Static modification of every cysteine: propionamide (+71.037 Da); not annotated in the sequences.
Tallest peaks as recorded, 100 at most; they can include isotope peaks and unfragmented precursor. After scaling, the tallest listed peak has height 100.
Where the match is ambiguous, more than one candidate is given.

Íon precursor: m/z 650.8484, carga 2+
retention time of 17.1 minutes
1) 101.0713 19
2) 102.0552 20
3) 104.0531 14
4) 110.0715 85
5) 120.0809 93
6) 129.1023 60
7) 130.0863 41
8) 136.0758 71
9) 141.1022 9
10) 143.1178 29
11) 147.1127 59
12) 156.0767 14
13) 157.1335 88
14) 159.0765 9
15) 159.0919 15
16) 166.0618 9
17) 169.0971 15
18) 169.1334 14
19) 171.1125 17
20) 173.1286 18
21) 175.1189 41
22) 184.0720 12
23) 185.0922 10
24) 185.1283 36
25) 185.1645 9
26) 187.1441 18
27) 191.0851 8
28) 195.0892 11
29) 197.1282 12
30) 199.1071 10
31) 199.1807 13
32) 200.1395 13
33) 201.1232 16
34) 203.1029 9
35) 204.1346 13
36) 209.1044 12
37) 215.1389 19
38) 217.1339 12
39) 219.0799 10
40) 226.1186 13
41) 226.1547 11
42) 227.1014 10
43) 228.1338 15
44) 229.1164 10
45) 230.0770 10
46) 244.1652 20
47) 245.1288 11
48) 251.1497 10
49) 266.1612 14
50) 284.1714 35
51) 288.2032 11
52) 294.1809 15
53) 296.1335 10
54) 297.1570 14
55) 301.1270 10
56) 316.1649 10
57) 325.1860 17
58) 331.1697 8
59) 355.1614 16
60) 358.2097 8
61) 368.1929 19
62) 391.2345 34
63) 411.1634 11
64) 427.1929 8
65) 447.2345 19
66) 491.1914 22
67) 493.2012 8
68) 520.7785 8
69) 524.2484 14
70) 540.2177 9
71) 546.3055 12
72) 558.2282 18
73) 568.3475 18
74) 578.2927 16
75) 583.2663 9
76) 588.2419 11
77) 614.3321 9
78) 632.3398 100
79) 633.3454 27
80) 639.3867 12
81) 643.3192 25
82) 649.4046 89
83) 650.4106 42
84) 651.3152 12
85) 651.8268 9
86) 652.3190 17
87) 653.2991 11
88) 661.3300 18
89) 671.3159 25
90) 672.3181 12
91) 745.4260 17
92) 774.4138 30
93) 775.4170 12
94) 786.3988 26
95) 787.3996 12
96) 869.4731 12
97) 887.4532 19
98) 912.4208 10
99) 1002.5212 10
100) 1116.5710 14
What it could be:
1. ALNS[Formyl]IIDVYHK, 55%
Precursor neutral mass: 1299.682 Da
Ions assigned: a2 at 157.1335; immonium H at 110.0715; immonium Y at 136.0758; y1-H2O at 129.1023; y1 at 147.1127; y1-NH3 at 130.0863; b2 at 185.1283; y2 at 284.1714; y6 at 774.4138; y5-H2O at 643.3192; y3 at 447.2345; y5 at 661.3300; y9 at 1116.5710; y2-H2O at 266.1612; y6 13C at 775.4170; y4 at 546.3055; y8 at 1002.5212; y5++ at 331.1697

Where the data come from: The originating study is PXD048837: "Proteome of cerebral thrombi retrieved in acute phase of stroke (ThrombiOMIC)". organism=Homo sapiens. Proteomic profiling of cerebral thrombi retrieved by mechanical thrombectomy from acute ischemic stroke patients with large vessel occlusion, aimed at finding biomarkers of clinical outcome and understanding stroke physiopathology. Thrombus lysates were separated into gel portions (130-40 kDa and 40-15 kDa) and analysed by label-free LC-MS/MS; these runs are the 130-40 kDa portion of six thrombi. Experimental condition: material: cerebral thrombus; clinical group: acute ischemic stroke with large vessel occlusion; treatment: mechanical thrombectomy; extract: gel portion 130-40 kDa, in-gel tryptic digest. The peptides result from digestion with trypsin. Instrument: Q Exactive; fragmentation: HCD.